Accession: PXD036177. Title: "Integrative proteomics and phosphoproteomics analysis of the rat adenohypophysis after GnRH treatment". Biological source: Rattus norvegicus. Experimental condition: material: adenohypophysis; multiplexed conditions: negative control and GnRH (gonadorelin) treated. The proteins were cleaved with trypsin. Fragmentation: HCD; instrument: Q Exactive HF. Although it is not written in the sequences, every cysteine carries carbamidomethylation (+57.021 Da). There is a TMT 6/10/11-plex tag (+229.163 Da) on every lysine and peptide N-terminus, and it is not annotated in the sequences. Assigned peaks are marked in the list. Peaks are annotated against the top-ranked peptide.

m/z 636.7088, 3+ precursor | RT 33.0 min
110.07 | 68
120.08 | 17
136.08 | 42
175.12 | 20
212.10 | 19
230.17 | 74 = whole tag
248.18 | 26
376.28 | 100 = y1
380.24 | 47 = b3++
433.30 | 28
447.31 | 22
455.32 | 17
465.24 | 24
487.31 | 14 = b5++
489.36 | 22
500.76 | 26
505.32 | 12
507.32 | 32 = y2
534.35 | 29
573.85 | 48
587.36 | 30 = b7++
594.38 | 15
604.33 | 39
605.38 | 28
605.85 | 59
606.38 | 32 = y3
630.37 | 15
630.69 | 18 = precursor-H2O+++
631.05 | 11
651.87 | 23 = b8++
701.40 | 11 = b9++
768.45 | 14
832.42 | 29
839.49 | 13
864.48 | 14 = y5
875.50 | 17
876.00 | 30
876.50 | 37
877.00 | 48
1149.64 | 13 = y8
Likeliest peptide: KGDLTAEEVMK, probability 99%
Calculated monoisotopic mass: 1907.1006 Da
Bonds covered: 7 of 10
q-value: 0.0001
Precursor neutral mass: 1907.105 Da
Residues whose order the peaks leave open: K1-D3, L4-T5